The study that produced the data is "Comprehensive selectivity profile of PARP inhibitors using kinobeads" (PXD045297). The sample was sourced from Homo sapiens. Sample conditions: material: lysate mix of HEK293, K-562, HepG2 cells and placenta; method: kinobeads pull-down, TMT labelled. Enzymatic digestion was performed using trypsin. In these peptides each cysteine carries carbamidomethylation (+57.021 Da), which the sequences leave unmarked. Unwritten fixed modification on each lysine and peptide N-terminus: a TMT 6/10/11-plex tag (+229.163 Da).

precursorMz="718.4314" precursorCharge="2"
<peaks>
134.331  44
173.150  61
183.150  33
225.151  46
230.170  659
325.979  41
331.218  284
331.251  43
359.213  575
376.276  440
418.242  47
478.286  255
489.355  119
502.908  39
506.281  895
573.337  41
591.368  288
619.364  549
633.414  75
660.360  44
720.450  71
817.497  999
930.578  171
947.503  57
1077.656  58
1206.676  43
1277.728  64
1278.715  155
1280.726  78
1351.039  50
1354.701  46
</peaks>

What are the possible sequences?
EFLPSGSLK (very strong, 99%)

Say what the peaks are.
y(1) +K 376.276, y(2) +L 489.355, y(4) +GS 633.414, y(5) +S 720.450, y(6) +P 817.497, y(7) +L 930.578, y(8) +F 1077.656, b(1) +E 359.213, b(2) +F 506.281, b(3) +L 619.364, b(7) 947.503, a(1) 331.218, a(2) 478.286, a(3) 591.368, tag ion 230.170

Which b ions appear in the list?
b1, b2, b3 and b7.